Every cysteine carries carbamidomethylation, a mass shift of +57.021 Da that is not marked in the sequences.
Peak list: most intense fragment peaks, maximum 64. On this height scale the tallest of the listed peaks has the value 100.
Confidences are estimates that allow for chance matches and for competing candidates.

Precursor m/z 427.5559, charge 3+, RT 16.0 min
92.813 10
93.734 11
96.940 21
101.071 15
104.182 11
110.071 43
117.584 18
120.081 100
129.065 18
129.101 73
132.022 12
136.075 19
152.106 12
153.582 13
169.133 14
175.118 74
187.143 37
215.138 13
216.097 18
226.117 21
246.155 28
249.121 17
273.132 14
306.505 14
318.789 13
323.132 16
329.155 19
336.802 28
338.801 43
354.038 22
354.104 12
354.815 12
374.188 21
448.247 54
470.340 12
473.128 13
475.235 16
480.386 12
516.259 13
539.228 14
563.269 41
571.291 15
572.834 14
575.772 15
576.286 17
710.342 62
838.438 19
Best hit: LTNNKFDTTAR 99%
Chemical formula: C54H89N17O19
Calculated mass: 1279.6521 Da
Matched intensity: 42%
Cleavages seen: 7 of 10
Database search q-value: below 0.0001
Protein: Type III restriction protein res subunit (NITMOv2_1883, A0A0K2GBH7)
Protein's organism: Nitrospira moscoviensis
Peak assignments:
mz,ion
175.118,y(1)
246.155,y(2)
448.247,y(4)
563.269,y(5)
710.342,y(6)
838.438,y(7)
215.138,b(2)
273.132,y(5)-H2O^2
575.772,y(10)-NH3^2
187.143,a(2)
216.097,TN internal
120.081,imm F

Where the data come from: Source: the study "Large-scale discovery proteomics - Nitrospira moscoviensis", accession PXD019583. Sample species: Nitrospira moscoviensis. enzyme=trypsin. The data come from Q Exactive.